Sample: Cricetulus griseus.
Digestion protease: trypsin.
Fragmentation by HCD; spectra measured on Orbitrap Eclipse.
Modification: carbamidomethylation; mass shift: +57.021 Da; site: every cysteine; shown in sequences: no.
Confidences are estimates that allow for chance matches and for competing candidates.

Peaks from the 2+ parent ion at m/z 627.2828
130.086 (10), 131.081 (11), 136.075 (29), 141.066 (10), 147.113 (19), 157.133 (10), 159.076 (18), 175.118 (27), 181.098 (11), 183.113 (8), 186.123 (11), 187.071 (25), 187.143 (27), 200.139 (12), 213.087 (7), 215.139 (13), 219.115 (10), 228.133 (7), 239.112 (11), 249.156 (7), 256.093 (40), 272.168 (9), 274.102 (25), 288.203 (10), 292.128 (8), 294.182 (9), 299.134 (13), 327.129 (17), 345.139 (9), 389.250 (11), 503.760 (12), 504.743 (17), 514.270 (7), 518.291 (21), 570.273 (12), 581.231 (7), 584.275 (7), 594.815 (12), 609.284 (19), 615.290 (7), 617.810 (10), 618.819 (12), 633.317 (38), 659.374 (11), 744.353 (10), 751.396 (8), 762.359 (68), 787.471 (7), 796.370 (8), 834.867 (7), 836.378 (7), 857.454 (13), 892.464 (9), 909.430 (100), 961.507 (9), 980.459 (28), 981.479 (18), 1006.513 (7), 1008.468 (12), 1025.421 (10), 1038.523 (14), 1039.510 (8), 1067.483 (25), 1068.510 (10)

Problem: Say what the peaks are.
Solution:
- y1, 175.118
- y2, 288.203
- y3, 389.250
- y4, 518.291
- y5, 633.317
- y6, 762.359
- y7, 909.430
- y8, 980.459
- b2, 187.071
- b3, 274.102
- b4, 345.139
- y6-H2O, 744.353
- b3-H2O, 256.093
- b4-H2O, 327.129
- a2, 159.076
- int. TL-CO, 187.143
- int. TL, 215.139

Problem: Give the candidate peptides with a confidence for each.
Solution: ADSAFEDETLR
Conf.: 99%